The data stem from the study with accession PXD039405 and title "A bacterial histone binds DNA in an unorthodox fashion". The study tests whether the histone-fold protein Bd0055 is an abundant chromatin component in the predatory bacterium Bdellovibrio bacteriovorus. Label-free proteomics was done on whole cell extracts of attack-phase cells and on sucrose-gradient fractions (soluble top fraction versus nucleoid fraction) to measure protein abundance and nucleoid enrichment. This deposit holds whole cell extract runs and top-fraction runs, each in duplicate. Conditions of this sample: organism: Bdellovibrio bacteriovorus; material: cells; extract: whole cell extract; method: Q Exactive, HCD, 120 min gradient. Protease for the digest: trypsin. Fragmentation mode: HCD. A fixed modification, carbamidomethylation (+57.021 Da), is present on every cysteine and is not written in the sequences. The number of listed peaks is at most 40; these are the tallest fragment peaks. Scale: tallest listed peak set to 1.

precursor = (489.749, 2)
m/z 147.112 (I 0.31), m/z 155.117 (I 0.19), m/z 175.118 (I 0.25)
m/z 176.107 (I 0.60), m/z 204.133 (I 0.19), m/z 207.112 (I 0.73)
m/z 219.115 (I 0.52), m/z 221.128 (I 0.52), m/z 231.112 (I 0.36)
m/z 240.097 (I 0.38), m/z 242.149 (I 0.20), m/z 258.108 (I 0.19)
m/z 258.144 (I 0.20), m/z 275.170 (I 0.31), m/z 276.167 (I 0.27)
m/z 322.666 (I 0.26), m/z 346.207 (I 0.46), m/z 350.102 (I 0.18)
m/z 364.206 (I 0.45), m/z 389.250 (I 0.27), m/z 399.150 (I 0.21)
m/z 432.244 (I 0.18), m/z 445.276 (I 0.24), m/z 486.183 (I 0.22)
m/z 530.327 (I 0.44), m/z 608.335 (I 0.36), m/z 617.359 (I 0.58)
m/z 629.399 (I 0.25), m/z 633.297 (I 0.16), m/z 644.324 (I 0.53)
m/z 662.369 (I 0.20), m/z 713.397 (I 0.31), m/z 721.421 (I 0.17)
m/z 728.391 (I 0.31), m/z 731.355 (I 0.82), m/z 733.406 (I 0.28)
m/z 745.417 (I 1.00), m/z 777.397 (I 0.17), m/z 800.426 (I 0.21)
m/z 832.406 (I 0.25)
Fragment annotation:
y_1	147.11
y_2-NH3	258.14
y_2	275.17
b_3	350.10
y_8^2	432.24
y_5	530.33
y_6	629.40
Candidates, best first:
- DSM(ox)VAALQK [fairly confident]
PTMs: oxidation on M3 | Elemental formula: C40H71N11O15S | Intensity explained: 14% | Bond coverage: 5 of 8 | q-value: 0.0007 | Taxon: Bdellovibrio bacteriovorus | Measured neutral mass: 977.483 Da | Order not fixed by the main ion series: S2-M3, A5-L7